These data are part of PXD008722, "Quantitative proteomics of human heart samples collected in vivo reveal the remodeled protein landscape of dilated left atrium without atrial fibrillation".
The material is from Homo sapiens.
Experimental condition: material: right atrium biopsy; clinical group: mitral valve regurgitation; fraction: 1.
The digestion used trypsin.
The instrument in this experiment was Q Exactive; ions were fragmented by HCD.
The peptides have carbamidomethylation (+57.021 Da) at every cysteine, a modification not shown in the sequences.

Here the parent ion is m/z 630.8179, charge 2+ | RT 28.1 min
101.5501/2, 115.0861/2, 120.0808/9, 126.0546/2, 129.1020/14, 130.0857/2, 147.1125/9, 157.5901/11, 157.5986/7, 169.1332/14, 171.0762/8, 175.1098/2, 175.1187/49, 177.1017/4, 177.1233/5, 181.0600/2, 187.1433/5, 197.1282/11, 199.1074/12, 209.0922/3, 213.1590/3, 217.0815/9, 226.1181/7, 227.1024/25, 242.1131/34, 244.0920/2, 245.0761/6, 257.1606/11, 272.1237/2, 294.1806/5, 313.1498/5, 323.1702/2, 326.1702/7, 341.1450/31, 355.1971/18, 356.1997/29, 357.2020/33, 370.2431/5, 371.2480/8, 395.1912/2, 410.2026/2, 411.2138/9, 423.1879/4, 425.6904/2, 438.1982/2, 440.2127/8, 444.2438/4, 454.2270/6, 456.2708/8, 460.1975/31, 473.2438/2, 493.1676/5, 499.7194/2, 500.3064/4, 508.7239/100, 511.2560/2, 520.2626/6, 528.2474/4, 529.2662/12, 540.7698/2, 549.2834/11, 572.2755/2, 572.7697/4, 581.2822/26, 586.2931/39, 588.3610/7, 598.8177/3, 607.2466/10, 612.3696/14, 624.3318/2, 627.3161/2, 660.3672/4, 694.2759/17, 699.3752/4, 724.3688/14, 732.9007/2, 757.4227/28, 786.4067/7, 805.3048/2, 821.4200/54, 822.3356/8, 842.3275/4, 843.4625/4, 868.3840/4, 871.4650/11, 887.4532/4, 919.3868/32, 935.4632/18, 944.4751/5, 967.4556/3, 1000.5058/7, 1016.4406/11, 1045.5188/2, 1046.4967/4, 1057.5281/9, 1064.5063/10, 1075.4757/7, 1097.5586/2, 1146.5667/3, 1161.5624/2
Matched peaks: 147.1125 (y1 +K), 294.1806 (y2 +F), 627.3161 (y5 +SM[Oxidation]V), 724.3688 (y6 +P), 821.4200 (y7 +P), 411.2138 (y7++), 935.4632 (y8 +N), 1064.5063 (y9 +E), 1161.5624 (y10 +P), 581.2822 (y10++), 197.1282 (b2 +VP), 326.1702 (b3 +E), 440.2127 (b4 +N), 868.3840 (b8), 967.4556 (b9 +V), 129.1020 (y1-H2O), 130.0857 (y1-NH3), 660.3672 (y6-CH4SO), 757.4227 (y7-CH4SO), 871.4650 (y8-CH4SO), 1000.5058 (y9-CH4SO), 1046.4967 (y9-H2O), 1097.5586 (y10-CH4SO), 549.2834 (y10-CH4SO++), 572.2755 (y10-H2O++), 572.7697 (y10-NH3++), 423.1879 (b4-NH3), 169.1332 (a2), 598.8177 (p-CH4SO++), 341.1450 (int. PEN), 438.1982 (int. PENP), 528.2474 (int. PPSM[Oxidation]V), 120.0808 (imm(F))
Matches:
* VPENPPSM[Oxidation]VFK	0.99
Modified residues: oxidation on M8; Calculated mass: 1259.6220 Da; Error: -0.6 ppm; Intensity explained: 33%; Bonds covered: 9 of 10; Order taken from the database: S7-M8